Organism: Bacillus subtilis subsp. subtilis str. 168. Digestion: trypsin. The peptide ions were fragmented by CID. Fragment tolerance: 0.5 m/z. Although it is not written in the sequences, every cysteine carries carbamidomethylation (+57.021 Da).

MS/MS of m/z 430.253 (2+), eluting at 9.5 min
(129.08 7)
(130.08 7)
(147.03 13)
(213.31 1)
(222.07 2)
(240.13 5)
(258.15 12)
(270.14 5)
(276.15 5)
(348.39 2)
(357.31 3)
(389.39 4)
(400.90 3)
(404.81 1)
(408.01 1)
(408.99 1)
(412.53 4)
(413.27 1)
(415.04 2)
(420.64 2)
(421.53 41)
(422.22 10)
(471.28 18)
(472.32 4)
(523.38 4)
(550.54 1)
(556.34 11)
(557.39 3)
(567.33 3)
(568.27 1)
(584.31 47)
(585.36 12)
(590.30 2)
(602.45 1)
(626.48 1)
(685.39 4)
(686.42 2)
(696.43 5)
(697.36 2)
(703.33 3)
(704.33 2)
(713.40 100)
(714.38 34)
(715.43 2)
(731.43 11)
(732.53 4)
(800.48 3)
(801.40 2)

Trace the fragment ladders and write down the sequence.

Precursor (2+) at m/z 430.253: neutral mass 858.491 Da.

The y series goes from the C-terminus, and its starting value is water plus a proton (19.018):
y1 147.03: +128.01 = K/Q
y2 276.15: +129.12 = E
y3 389.39: +113.24 = L/I
y5 590.30: +200.91 = perhaps N + S (order unknown)
y6 703.33: +113.03 = L/I
From the last y ion up to MH+: 156.17 = R

b series (read from the N-terminus; start 1.007, a proton):
b2 270.14: +269.13 = perhaps L/I + R (order unknown)
b4 471.28: +201.14 = perhaps N + S (order unknown)
b5 584.31: +113.03 = L/I
b6 713.40: +129.09 = E
Remaining mass between the last b ion and MH+ - H2O: 128.09 = K/Q

Partial sequence: RL{201.14}LE(K/Q). Leu and Ile weigh the same, so both are written L.

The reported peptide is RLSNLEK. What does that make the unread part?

Gap 201.14 -> SN (201.075)
The whole peptide comes to 858.492 Da, against 858.491 measured.

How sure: 0.99
Fragment annotation: 130.08 is y1-NH3, 147.03 is y1, 258.15 is y2-H2O, 270.14 is b2, 276.15 is y2, 389.39 is y3, 421.53 is precursor-H2O++, 422.22 is precursor-NH3++, 471.28 is b4, 472.32 is b4 iso1, 556.34 is a5, 567.33 is b5-NH3, 568.27 is b5-NH3 iso1, 584.31 is b5, 585.36 is b5 iso1, 590.30 is y5, 696.43 is b6-NH3, 697.36 is b6-NH3 iso1, 703.33 is y6, 704.33 is y6 iso1, 713.40 is b6, 714.38 is b6 iso1